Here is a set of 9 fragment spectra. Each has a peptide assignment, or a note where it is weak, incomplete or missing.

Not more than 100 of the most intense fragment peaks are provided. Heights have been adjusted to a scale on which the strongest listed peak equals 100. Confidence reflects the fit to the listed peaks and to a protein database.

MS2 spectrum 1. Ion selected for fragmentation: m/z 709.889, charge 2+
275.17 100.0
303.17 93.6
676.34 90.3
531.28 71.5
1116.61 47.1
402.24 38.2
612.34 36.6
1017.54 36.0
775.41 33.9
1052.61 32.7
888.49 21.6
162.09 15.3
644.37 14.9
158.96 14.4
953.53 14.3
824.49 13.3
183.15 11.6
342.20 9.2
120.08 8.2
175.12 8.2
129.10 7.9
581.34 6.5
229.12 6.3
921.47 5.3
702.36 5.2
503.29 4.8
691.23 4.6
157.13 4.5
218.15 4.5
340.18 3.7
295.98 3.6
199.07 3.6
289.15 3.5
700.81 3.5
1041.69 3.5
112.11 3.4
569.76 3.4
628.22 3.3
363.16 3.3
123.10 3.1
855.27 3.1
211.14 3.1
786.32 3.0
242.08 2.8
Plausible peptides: {"[Delta:H(2)C(2)]-LYVELVPEM[Oxidation]KR": "fairly high, 85%"}
Backbone bonds with an ion: 6 of 10 | Precursor neutral mass: 1417.763 Da
Peak labels:
y1: 175.12
y5: 676.34
y6: 775.41
y7: 888.49
y8: 1017.54
y9: 1116.61
b2: 303.17
b3: 402.24
b4: 531.28
b5: 644.37
y5-CH4SO: 612.34
y7-CH4SO: 824.49
y8-CH4SO: 953.53
y9-CH4SO: 1052.61
a1: 112.11
a2: 275.17
a4: 503.29
int VE: 229.12
int VEL: 342.20

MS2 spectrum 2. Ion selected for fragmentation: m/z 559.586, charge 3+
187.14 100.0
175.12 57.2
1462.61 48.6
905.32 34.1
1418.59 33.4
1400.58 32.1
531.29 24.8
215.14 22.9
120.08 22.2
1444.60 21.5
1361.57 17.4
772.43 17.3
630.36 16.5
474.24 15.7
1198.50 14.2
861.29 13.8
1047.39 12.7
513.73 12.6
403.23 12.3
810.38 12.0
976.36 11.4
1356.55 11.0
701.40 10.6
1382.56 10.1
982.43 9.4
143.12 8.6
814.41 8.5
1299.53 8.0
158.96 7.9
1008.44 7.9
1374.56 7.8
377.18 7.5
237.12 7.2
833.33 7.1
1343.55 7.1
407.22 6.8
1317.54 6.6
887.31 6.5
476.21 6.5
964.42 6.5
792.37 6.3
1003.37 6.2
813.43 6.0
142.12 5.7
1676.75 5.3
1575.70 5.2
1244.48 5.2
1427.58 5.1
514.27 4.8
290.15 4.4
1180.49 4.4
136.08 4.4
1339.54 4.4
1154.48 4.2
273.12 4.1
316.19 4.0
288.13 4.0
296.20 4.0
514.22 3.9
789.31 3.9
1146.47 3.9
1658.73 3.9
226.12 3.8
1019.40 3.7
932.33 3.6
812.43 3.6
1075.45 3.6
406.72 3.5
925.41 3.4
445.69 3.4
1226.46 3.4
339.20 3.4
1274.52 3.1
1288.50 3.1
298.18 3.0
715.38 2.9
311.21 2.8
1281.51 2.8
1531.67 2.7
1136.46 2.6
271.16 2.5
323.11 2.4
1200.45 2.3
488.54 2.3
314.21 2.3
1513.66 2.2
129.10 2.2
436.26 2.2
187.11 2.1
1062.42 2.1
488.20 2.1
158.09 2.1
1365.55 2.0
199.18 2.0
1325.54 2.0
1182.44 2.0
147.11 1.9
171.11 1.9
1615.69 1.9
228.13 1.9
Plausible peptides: {"TLTYGDTDAAVQLDR and a calcium ion in place of two protons (+37.947 Da), position not fixed by the fragments": "fairly high, 90%"}
Precursor neutral mass: 1675.736 Da
Peak labels:
y1: 175.12
y2: 290.15
y3: 403.23
y4: 531.29
y5: 630.36
y6: 701.40
y7: 772.43
y8: 925.41
y9++: 513.73
y11: 1198.50
y12: 1361.57
y13: 1462.61
y14: 1575.70
b2: 215.14
b3: 316.19
b8: 905.32
b9: 976.36
b10: 1047.39
b11: 1146.47
b12: 1274.52
y1-NH3: 158.09
y2-NH3: 273.12
y9-H2O: 1008.44
y11-H2O: 1180.49
y12-H2O: 1343.55
y13-H2O: 1444.60
b3-H2O: 298.18
b8-H2O: 887.31
a2: 187.14
a10: 1019.40
precursor: 1676.75
int AV-CO: 143.12
int AV: 171.11
int VQ: 228.13
immonium Y: 136.08

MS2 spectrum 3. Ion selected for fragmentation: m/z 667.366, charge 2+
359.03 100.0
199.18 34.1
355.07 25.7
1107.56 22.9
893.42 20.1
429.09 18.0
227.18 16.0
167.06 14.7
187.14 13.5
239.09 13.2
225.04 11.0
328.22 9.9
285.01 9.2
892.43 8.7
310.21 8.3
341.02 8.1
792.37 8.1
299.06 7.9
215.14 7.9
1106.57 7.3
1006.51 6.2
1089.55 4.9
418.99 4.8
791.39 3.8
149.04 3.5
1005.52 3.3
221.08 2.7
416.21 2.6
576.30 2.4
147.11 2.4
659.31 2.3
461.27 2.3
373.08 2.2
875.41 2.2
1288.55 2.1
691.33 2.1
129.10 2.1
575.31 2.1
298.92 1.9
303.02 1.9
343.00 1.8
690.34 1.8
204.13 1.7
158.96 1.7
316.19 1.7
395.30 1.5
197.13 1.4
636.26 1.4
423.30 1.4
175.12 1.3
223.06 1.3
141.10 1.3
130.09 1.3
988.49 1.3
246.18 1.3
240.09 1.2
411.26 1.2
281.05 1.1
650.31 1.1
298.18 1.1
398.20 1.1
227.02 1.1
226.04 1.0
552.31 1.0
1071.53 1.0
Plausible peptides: {"LITLTTDN[Deamidated]NTVK": "fairly high, 90%"}
Backbone bonds with an ion: 9 of 11 | Precursor neutral mass: 1332.717 Da
Peak labels:
y1: 147.11
y2: 246.18
y4: 461.27
y5: 576.30
y6: 691.33
y7: 792.37
y8: 893.42
y9: 1006.51
y10: 1107.56
b2: 227.18
b3: 328.22
y1-H2O: 129.10
y1-NH3: 130.09
y8-H2O: 875.41
y9-H2O: 988.49
y10-H2O: 1089.55
b3-H2O: 310.21
b4-H2O: 423.30
a2: 199.18
int TLT-H2O: 298.18
int TLT: 316.19

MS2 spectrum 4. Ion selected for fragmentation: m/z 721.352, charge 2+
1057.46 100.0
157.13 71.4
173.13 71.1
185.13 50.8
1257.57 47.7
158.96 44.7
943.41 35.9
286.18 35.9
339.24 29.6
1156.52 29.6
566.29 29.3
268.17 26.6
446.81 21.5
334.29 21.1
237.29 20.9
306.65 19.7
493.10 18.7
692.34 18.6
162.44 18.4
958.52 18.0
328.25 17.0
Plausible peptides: {"AITVNDFDLYS[Formyl]R": "very low, 35%"}
Precursor neutral mass: 1440.689 Da
Peak labels:
y4: 566.29
y7: 943.41
y8: 1057.46
y9: 1156.52
y10: 1257.57
b2: 185.13
b3: 286.18
b3-H2O: 268.17
a2: 157.13

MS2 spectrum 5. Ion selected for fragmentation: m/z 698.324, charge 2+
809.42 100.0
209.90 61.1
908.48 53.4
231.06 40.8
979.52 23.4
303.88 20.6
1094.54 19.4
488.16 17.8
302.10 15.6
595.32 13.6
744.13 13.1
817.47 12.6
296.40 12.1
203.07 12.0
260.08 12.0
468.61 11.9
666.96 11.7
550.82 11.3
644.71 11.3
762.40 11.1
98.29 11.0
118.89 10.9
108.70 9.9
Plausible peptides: {"DDADAVS[Formyl]VTFTAR": "fairly high, 85%"}
Backbone bonds with an ion: 6 of 12 | Precursor neutral mass: 1394.633 Da
Peak labels:
y5: 595.32
y7: 809.42
y8: 908.48
y9: 979.52
y10: 1094.54
b2: 231.06
b3: 302.10
b5: 488.16
a2: 203.07

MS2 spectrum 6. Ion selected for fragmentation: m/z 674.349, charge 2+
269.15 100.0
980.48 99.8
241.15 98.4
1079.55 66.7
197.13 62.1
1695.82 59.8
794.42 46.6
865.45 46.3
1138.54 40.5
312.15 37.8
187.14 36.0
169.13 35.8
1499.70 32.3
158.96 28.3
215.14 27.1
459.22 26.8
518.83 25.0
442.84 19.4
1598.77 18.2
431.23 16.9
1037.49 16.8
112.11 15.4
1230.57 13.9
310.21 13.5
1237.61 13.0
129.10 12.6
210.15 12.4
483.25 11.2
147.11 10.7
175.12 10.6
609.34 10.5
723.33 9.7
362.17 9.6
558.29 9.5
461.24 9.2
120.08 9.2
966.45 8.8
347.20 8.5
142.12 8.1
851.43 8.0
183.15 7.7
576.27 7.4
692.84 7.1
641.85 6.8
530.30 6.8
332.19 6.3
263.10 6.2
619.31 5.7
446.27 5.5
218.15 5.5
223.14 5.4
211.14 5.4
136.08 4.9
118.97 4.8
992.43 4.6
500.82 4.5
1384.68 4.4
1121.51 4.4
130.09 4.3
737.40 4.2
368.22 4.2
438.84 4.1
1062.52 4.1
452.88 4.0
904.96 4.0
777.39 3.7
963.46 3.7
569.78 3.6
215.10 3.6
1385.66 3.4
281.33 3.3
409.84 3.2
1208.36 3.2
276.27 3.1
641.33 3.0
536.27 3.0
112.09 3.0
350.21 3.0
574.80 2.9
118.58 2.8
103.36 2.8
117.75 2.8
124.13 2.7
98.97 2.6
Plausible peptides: {"[Delta:H(2)C(2)]-ELVDAGQYVTAR": "medium, 80%"}
Precursor neutral mass: 1346.683 Da
Peak labels:
y1: 175.12
y3: 347.20
y4: 446.27
y5: 609.34
y6: 737.40
y7: 794.42
y8: 865.45
y9: 980.48
y10: 1079.55
b2: 269.15
b3: 368.22
b4: 483.25
y7-NH3: 777.39
y9-NH3: 963.46
y10-NH3: 1062.52
b3-H2O: 350.21
b5-H2O: 536.27
a2: 241.15
int VD: 215.10
immonium R-NH3: 112.09
immonium Y: 136.08

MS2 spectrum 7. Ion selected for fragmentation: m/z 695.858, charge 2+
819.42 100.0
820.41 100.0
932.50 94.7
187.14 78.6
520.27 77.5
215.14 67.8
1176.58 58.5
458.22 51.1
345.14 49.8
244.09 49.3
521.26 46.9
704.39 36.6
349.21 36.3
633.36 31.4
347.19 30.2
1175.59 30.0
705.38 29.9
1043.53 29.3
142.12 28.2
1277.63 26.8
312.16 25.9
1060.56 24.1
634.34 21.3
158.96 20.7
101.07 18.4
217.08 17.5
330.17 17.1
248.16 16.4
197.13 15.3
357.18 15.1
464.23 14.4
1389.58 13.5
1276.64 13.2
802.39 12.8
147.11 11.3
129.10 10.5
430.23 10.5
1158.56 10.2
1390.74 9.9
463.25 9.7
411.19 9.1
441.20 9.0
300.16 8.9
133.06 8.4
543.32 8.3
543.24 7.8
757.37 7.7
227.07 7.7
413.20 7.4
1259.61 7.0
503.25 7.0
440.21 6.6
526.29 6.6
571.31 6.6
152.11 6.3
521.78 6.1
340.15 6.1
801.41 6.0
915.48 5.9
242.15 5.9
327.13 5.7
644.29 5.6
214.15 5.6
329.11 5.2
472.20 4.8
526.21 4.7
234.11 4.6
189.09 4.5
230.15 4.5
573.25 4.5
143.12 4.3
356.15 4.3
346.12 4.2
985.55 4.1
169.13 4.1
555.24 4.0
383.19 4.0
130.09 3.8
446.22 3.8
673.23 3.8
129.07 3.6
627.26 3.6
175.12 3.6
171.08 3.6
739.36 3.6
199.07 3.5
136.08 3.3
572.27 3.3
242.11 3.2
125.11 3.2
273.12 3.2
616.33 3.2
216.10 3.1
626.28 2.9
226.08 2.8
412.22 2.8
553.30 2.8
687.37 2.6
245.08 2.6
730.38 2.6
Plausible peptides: {"ITDQIDAIGNTTK isolated at M+1": "fairly high, 90%"}
Backbone bonds with an ion: 12 of 12 | Precursor neutral mass: 1389.701 Da (M+1 peak)
Peak labels:
y1: 147.11
y2: 248.16
y3: 349.21
y4: 463.25
y5: 520.27
y6: 633.36
y7: 704.39
y8: 819.42
y9: 932.50
y10: 1060.56
y11: 1175.59
y12: 1276.64
b2: 215.14
b3: 330.17
b4: 458.22
b5: 571.31
b7: 757.37
y1-H2O: 129.10
y1-NH3: 130.09
y2-H2O: 230.15
y4-NH3: 446.22
y5-NH3: 503.25
y6-NH3: 616.33
y7-NH3: 687.37
y8-H2O: 801.41
y8-NH3: 802.39
y9-NH3: 915.48
y10-NH3: 1043.53
y10-H2O++: 521.78
y11-NH3: 1158.56
y12-NH3: 1259.61
b2-H2O: 197.13
b3-H2O: 312.16
b4-H2O: 440.21
b4-NH3: 441.20
b5-H2O: 553.30
b7-H2O: 739.36
a2: 187.14
a4: 430.23
a5: 543.32
int TD-CO: 189.09
int TD-H2O: 199.07
int QI-CO: 214.15
int NT: 216.10
int TD: 217.08
int QI: 242.15
int DQ: 244.09
int GNT: 273.12
int IDA: 300.16
int TDQ-H2O: 327.13
int TDQ: 345.14
int DQI: 357.18
int DQID: 472.20
immonium Q: 101.07

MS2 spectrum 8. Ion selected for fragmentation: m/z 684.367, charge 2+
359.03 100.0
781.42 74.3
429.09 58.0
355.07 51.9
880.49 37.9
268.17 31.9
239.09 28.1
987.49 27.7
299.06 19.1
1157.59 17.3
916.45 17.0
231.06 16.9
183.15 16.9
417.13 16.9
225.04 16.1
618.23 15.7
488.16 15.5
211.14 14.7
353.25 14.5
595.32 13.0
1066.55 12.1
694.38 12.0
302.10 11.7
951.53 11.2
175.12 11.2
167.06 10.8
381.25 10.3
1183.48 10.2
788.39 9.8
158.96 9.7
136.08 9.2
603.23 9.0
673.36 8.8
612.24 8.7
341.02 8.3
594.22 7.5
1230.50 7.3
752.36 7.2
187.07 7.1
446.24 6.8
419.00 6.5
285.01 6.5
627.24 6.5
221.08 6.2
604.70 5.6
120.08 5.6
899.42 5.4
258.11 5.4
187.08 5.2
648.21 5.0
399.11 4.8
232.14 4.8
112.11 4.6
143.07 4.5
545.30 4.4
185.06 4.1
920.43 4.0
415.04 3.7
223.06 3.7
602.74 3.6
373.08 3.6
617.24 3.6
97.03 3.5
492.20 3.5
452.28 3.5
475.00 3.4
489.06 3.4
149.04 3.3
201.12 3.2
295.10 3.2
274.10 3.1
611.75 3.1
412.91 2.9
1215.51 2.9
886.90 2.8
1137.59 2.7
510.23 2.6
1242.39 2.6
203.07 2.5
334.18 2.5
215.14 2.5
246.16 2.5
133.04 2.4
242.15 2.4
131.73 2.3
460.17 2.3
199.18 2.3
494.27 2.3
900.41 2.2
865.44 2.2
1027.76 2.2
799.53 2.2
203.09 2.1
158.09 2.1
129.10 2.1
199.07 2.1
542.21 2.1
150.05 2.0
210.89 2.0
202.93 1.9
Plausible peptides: {"[Delta:H(2)C(2)]-LAGLAQDQVGVDR": "fairly high, 85%"}
Backbone bonds with an ion: 9 of 12 | Precursor neutral mass: 1366.719 Da
Peak labels:
y1: 175.12
y4: 446.24
y5: 545.30
y6: 673.36
y7: 788.39
y8: 916.45
y9: 987.49
y11: 1157.59
b2: 211.14
b3: 268.17
b4: 381.25
b5: 452.28
y1-NH3: 158.09
y8-NH3: 899.42
a1: 112.11
a2: 183.15
a4: 353.25

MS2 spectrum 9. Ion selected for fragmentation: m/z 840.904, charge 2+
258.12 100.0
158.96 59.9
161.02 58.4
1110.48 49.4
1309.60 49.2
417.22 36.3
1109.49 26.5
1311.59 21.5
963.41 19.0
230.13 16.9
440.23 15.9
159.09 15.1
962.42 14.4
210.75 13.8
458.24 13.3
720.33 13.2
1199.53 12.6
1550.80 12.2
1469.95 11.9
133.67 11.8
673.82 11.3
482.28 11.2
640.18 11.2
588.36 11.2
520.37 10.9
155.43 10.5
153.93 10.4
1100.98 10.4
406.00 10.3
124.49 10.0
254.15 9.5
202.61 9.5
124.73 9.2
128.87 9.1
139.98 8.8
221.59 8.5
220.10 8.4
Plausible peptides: {"AWISLFNESTN[Deamidated]AGNR": "fairly high, 90%"}
Backbone bonds with an ion: 6 of 14 | Precursor neutral mass: 1679.793 Da
Peak labels:
y4: 417.22
y7: 720.33
y9: 963.41
y10: 1110.48
b2: 258.12
b4: 458.24
b4-H2O: 440.23
a2: 230.13
immonium W: 159.09

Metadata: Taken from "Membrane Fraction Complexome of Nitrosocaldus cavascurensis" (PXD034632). Source species: Candidatus Nitrosocaldus cavascurensis. Digested with trypsin. These spectra were measured on Q Exactive HF. Fragment m/z values are singly charged equivalents where a charge could be assigned, and as recorded otherwise.